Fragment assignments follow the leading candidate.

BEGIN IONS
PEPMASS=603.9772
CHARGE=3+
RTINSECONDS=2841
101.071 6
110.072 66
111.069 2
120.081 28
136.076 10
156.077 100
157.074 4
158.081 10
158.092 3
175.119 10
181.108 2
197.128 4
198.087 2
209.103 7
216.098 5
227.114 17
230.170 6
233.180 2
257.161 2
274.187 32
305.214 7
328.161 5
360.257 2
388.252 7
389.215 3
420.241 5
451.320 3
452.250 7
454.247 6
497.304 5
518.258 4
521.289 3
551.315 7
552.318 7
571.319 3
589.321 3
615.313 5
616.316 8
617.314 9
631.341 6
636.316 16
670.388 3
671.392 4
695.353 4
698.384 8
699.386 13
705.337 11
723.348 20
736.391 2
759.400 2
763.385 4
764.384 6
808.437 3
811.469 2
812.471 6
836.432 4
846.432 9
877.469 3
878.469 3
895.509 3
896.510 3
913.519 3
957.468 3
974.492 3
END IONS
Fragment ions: y1 = 175.119, y2 = 274.187, y3 = 389.215, y4 = 518.258, y5 = 631.341, y6 = 759.400, y7 = 846.432, y8 = 974.492, b1 = 420.241, b2 = 521.289, b3 = 636.316, b4 = 723.348, b5 = 836.432, y1-NH3 = 158.092, y2-NH3 = 257.161, y8-NH3 = 957.468, b4-H2O = 705.337, a4 = 695.353, a5 = 808.437, immonium Q = 101.071, whole tag = 305.214
Matches:
1) [TMTpro]-DTDSLQSQIEDVR: 99%
Molecular formula: C68[13C]7H125N19[15N]2O30
Mass error: +1.2 ppm
Explained intensity: 28%
Precursor neutral mass: 1808.910 Da
Order not fixed by the main ion series: none

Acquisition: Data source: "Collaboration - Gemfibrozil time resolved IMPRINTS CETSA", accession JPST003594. Source species: Homo sapiens. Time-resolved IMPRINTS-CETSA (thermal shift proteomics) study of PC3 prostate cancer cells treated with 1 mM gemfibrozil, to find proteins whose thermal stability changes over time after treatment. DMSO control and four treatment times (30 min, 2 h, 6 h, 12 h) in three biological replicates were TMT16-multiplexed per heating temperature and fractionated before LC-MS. Recorded for this sample: strain: PC3; fraction: 18. For digestion, trypsin was used. MS instrument: Q Exactive | fragmentation: HCD.